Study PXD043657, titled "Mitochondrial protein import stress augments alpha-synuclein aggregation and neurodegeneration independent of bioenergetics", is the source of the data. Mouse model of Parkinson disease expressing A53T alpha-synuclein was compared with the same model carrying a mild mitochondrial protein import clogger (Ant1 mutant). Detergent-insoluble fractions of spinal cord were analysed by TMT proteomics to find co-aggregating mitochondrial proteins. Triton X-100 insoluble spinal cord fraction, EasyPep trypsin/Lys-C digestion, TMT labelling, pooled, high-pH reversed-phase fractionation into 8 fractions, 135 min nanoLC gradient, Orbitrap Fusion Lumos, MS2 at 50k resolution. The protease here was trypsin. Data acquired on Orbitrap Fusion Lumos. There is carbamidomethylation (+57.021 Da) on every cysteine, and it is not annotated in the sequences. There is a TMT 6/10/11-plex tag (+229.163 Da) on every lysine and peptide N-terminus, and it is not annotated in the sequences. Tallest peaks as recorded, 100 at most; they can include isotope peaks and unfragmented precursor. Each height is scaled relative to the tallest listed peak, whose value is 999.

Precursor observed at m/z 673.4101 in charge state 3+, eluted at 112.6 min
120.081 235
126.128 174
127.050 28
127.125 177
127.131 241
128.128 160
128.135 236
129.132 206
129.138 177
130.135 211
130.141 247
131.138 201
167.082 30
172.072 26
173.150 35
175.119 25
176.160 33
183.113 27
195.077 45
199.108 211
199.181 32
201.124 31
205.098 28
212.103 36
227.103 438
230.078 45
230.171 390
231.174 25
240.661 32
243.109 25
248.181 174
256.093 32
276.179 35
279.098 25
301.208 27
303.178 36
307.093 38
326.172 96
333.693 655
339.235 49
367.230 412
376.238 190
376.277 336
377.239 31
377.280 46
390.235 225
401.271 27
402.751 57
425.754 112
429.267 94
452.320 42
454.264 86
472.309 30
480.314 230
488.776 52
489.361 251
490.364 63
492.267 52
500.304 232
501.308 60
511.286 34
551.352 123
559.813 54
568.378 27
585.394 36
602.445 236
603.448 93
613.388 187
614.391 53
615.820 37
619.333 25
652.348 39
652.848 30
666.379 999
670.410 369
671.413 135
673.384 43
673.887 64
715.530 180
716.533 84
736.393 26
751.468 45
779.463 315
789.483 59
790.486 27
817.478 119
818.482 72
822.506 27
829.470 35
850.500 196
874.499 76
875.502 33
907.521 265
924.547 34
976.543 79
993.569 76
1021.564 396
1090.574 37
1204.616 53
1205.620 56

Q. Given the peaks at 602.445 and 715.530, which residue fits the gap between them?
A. Gap: 113.085 | Match: leucine or isoleucine (L/I) | Residue mass: 113.084

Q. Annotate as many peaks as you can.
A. 120.08 = imm(F), 126.13 = tag reporter, 127.13 = tag reporter, 127.13 = tag reporter, 128.13 = tag reporter, 128.14 = tag reporter, 129.13 = tag reporter, 129.14 = tag reporter, 130.14 = tag reporter, 130.14 = tag reporter, 131.14 = tag reporter, 230.17 = intact tag, 231.17 = intact tag isotope, 301.21 = b1, 376.28 = y1, 377.28 = y1 isotope, 401.27 = a3, 429.27 = b3, 472.31 = a4, 489.36 = y2, 490.36 = y2 isotope, 500.30 = b4, 501.31 = b4 isotope, 585.39 = a5, 602.45 = y3, 603.45 = y3 isotope, 613.39 = b5, 614.39 = b5 isotope, 670.41 = b6, 671.41 = b6 isotope, 715.53 = y4, 716.53 = y4 isotope, 789.48 = a7, 790.49 = a7 isotope, 817.48 = b7, 818.48 = b7 isotope, 850.50 = y15-H2O(2+), 874.50 = b8, 875.50 = b8 isotope, 1090.57 = b10, 1204.62 = b11, 1205.62 = b11 isotope

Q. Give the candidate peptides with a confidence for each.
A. AGAALGFGTDNVILIK
Confidence: secure
Alternative assignments: none

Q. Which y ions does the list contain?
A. y1, y2, y3 and y4.

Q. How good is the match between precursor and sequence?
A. Computed m/z 673.4065, giving +5.3 ppm error.